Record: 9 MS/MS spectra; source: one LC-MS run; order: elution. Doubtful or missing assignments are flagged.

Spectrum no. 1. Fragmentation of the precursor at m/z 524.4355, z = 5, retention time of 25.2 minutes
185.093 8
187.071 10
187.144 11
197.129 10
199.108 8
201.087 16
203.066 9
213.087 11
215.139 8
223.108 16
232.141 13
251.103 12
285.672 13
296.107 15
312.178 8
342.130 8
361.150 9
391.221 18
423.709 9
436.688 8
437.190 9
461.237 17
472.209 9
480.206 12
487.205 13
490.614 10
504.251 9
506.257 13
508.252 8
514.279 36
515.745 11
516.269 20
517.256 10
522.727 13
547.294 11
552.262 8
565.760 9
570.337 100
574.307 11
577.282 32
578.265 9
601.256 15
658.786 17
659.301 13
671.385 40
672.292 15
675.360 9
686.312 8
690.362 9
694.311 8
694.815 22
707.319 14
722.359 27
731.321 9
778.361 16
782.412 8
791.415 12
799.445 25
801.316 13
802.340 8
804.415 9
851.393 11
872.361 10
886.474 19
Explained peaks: 312.178 (y2 +HR), 472.209 (y3 +C(+57.02)), 601.256 (y4 +E), 201.087 (y4+++), 672.292 (y5 +A), 801.316 (y6 +E), 872.361 (y7 +A), 436.688 (y7++), 487.205 (y8++ +T), 522.727 (y9++ +A), 187.071 (b2 +DA), 565.760 (b11++), 658.786 (b13++ +GE), 694.311 (b14++ +A), 437.190 (y7++ M+1), 694.815 (b14++ M+1)
Proposed sequence: DAGSRDEKAEAGEAGQATAEAEC(+57.02)HR selected as M+2
Certainty: 98%
PTMs: carbamidomethylation on C23
Share of listed intensity explained: 21%
Bond coverage: 12 of 24
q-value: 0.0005
Protein: Probable bifunctional dTTP/UTP pyrophosphatase/methyltransferase protein (ASMTL, O95671)

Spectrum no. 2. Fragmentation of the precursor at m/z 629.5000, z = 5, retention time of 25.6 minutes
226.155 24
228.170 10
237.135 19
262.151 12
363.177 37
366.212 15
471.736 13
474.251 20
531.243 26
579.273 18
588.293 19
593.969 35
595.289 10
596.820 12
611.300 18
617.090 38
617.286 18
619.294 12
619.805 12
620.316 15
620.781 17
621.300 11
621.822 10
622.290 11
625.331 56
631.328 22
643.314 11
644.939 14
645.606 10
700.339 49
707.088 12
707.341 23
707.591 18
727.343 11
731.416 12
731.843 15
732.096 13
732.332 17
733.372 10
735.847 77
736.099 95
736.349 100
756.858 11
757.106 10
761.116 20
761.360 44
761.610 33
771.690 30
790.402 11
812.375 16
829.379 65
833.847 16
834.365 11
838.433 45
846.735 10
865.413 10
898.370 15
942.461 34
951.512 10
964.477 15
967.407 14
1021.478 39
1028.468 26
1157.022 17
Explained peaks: 731.416 (y6), 366.212 (y6++), 474.251 (y8++ +SE), 833.847 (y14++), 898.370 (y15++ +E), 644.939 (y16+++ +H), 1157.022 (y20++), 771.690 (y20+++), 846.735 (y22+++ +PK), 942.461 (y25+++ +VST)
Proposed sequence: TTDVSTPKPAVIHEC(+57.02)AEEDDSENGEKKR selected as M+1
Certainty: 90%
PTMs: carbamidomethylation on C15
Share of listed intensity explained: 12%
Bond coverage: 8 of 27
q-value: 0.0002
Protein: Ankyrin-2 (ANK2, Q01484)

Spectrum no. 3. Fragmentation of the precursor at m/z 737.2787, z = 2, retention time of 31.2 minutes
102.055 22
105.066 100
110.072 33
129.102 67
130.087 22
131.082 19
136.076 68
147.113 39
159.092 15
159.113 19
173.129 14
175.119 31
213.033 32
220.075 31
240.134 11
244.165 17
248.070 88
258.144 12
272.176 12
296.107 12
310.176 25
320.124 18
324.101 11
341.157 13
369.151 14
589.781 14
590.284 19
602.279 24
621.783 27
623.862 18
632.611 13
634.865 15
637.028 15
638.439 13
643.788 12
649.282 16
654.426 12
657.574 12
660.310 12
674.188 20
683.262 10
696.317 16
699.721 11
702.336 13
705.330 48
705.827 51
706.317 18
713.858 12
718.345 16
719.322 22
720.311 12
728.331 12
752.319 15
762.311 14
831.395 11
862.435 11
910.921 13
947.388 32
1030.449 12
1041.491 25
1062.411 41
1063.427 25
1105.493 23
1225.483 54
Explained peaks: 147.113 (y1 +K), 310.176 (y2 +Y), 602.279 (y4 +YE), 762.311 (y5 +C(+57.02)), 947.388 (y7 +GQ), 1062.411 (y8 +D), 1225.483 (y9 +Y), 248.070 (b2 +SC(+57.02)), 129.102 (y1-H2O), 130.087 (y1-NH3), 220.075 (a2), 102.055 (E immonium), 136.076 (Y immonium)
Proposed sequence: SC(+57.02)YDGQC(+57.02)YEYK selected as M+1
Certainty: 99%
PTMs: carbamidomethylation on C2 and carbamidomethylation on C7
Share of listed intensity explained: 35%
Bond coverage: 7 of 10
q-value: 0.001
Protein: Thrombospondin type-1 domain-containing protein 7A (THSD7A, Q9UPZ6)

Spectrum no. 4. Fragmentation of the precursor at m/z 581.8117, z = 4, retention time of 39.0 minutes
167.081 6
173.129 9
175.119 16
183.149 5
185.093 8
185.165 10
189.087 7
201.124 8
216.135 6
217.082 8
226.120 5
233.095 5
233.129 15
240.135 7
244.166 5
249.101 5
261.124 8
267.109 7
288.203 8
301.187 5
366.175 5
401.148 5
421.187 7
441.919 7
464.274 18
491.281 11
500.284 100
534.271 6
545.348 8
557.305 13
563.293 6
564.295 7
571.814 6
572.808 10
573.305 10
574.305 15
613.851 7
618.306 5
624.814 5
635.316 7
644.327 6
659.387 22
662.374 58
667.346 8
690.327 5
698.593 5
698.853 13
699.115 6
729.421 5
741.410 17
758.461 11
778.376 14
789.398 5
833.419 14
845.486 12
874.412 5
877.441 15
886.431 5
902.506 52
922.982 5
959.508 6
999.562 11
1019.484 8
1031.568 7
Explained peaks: 421.187 (y3 +NC(+57.02)K), 534.271 (y4 +L), 635.316 (y5 +T), 833.419 (y7 +PT), 1019.484 (y9 +GE), 667.346 (y12++ +VSK), 922.982 (y17++), 240.135 (b4++), 778.376 (b7 +PSD), 877.441 (b8 +V), 185.165 (a2)
Proposed sequence: IVEHPSDVIVSKGEPTTLNC(+57.02)K selected as M+1
Certainty: 90%
PTMs: carbamidomethylation on C20
Share of listed intensity explained: 14%
Bond coverage: 9 of 20
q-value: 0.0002

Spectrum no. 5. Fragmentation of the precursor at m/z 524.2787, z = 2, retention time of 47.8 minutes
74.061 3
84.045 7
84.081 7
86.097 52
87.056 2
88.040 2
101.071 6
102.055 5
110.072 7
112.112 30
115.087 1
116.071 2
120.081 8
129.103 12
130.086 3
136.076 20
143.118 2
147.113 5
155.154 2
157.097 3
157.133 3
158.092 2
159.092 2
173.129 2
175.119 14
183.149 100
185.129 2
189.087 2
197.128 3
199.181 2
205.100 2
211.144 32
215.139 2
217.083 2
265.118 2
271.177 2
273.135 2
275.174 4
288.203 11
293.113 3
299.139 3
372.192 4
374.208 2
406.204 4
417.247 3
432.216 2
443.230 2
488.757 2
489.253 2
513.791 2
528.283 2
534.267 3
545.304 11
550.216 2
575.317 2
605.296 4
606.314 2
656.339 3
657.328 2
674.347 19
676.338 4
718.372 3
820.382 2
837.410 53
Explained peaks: 175.119 (y1 +R), 288.203 (y2 +I), 417.247 (y3 +E), 545.304 (y4 +Q), 674.347 (y5 +E), 837.410 (y6 +Y), 211.144 (b2 +(+26.02)-AL), 374.208 (b3 +Y), 158.092 (y1-NH3), 271.177 (y2-NH3), 528.283 (y4-NH3), 656.339 (y5-H2O), 820.382 (y6-NH3), 183.149 (a2), 265.118 (int. YE-CO), 293.113 (int. YE), 550.216 (int. YEQE), 84.045 (E-H2O immonium), 86.097 (L/I immonium), 101.071 (Q immonium), 102.055 (E immonium), 136.076 (Y immonium)
Proposed sequence: (+26.02)-ALYEQEIR
Certainty: 80%

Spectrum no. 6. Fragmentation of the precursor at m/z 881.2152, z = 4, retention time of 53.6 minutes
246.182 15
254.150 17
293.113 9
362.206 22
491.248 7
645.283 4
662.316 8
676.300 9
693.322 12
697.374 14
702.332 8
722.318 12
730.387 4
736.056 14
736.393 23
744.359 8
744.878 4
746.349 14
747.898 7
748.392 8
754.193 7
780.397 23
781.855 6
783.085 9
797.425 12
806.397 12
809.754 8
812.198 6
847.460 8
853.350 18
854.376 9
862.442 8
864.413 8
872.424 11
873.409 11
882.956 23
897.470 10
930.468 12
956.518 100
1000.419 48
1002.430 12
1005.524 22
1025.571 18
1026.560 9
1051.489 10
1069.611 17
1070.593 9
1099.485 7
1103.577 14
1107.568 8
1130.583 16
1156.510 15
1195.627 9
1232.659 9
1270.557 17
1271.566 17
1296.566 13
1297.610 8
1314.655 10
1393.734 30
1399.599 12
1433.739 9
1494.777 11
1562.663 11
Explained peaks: 246.182 (y2 +VK), 1025.571 (y9), 1393.734 (y13), 697.374 (y13++), 1494.777 (y14 +T), 747.898 (y14++), 797.425 (y15++ +V), 1005.524 (y19++), 1103.577 (y21++ +PV), 736.056 (y21+++), 1195.627 (y23++ +PS), 847.460 (b8), 1130.583 (b11 +PGE), 1314.655 (b13 +PS), 254.150 (b3-H2O), 736.393 (y21+++ M+1)
Proposed sequence: VTAINKYGPGEPSPVSETVVTPEAAPEKNPVDVK selected as M+2
Certainty: 90%
PTMs: none
Share of listed intensity explained: 27%
Bond coverage: 9 of 33
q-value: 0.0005
Protein: Neural cell adhesion molecule L1 (L1CAM, P32004)

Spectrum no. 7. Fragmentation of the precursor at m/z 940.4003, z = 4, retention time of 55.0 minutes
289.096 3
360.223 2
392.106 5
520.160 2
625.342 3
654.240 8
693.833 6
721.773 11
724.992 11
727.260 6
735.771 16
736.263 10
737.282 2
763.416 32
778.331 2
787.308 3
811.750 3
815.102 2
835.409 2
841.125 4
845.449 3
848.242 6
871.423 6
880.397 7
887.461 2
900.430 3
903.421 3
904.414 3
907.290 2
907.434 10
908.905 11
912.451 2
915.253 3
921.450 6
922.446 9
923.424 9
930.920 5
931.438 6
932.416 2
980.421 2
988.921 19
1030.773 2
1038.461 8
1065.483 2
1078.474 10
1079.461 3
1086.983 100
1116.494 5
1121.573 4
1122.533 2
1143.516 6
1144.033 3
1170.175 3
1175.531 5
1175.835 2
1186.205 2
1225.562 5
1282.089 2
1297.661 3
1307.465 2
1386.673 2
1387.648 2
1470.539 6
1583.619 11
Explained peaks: 1122.533 (y8), 1386.673 (y10 +TY), 693.833 (y10++), 880.397 (y14++), 908.905 (y15++ +G), 988.921 (y16++ +C(+57.02)), 1038.461 (y17++ +V), 1086.983 (y18++ +P), 724.992 (y18+++), 1143.516 (y19++ +I), 1282.089 (y21++ +NY), 1079.461 (y26+++), 392.106 (b3 +C(+57.02)AC(+57.02)), 520.160 (b4 +Q), 1307.465 (b10), 654.240 (b10++), 1470.539 (b11 +Y), 735.771 (b11++), 1583.619 (b12 +I), 980.421 (y16-NH3++), 1078.474 (y18-NH3++), 727.260 (b11-NH3++), 289.096 (int. C(+57.02)Q)
Proposed sequence: C(+57.02)AC(+57.02)QFQC(+57.02)HTNYIPVC(+57.02)GSNGDTYQNEC(+57.02)FLRR selected as M+3
Certainty: 90%
PTMs: carbamidomethylation on C1, carbamidomethylation on C3, carbamidomethylation on C7, carbamidomethylation on C15 and carbamidomethylation on C26
Share of listed intensity explained: 56%
Bond coverage: 12 of 29
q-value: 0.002

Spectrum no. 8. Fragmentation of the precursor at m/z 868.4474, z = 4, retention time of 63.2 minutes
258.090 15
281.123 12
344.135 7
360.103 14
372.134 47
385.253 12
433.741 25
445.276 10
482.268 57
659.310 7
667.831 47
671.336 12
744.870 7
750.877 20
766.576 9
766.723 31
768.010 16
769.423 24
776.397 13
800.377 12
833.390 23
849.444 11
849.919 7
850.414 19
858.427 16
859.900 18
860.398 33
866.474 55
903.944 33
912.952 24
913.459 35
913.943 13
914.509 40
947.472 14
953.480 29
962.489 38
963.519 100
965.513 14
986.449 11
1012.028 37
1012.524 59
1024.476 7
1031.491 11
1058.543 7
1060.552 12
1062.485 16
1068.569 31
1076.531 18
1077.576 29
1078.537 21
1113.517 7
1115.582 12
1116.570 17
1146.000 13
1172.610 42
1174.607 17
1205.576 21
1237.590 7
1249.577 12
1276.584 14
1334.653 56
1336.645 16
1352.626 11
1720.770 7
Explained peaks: 385.253 (y3 +PLR), 769.423 (y7), 866.474 (y8 +P), 433.741 (y8++), 963.519 (y9 +P), 482.268 (y9++), 1077.576 (y10 +N), 1237.590 (y11 +C(+57.02)), 1334.653 (y12 +P), 667.831 (y12++), 776.397 (b13++), 912.952 (b16++ +GES), 962.489 (b17++ +V), 1012.028 (b18++ +V), 1068.569 (b19++ +L), 849.444 (y8-NH3), 1060.552 (y10-NH3), 659.310 (y12-NH3++), 858.427 (y16-NH3++), 903.944 (b16-H2O++), 953.480 (b17-H2O++), 258.090 (int. PC(+57.02)), 372.134 (int. PC(+57.02)N), 913.459 (b16++ M+1), 1012.524 (b18++ M+1)
Proposed sequence: WPKETVKPVEVEEGESVVLPC(+57.02)NPPPSAEPLR selected as M+1
Certainty: 90%
PTMs: carbamidomethylation on C21
Share of listed intensity explained: 57%
Bond coverage: 11 of 30
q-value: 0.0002
Protein: Neural cell adhesion molecule L1 (L1CAM, P32004)

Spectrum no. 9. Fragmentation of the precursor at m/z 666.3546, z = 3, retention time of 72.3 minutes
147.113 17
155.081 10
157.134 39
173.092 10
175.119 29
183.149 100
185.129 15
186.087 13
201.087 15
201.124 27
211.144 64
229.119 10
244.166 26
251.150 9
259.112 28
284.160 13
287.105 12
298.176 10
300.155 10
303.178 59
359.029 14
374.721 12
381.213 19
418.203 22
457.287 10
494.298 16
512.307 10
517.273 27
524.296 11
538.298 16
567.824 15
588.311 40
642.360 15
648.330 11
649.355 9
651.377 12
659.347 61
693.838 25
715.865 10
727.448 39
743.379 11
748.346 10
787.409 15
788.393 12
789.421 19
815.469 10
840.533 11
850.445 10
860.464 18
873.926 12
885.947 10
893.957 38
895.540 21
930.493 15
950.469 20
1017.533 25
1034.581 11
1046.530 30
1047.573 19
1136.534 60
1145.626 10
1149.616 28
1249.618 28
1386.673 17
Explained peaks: 175.119 (y1 +R), 303.178 (y3 +GA), 418.203 (y4 +D), 517.273 (y5 +V), 588.311 (y6 +A), 659.347 (y7 +A), 787.409 (y8 +Q), 950.469 (y9 +Y), 1136.534 (y11 +GE), 1249.618 (y12 +L), 1386.673 (y13 +H), 693.838 (y13++), 743.379 (y14++ +V), 850.445 (y16++ +TL), 893.957 (y17++ +S), 211.144 (b2 +(+26.02)-LA), 298.176 (b3 +S), 512.307 (b5 +TL), 374.721 (b7++ +VH), 1047.573 (b10 +LGE), 524.296 (b10++), 381.213 (b4-H2O), 494.298 (b5-H2O), 183.149 (a2), 251.150 (int. HL), 300.155 (int. LGE)
Proposed sequence: (+26.02)-LASTLVHLGEYQAAVDGAR
Certainty: 75%

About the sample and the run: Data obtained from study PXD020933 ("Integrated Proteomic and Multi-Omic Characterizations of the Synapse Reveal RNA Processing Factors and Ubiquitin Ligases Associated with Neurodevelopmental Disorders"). The study covers Homo sapiens and Mus musculus. Experimental condition: strain: hiPSC-derived induced neurons; material: induced neurons; time: 3 weeks; extract: postsynaptic density fraction. Proteolysis: trypsin. Spectra were acquired by HCD fragmentation; the instrument was Q Exactive.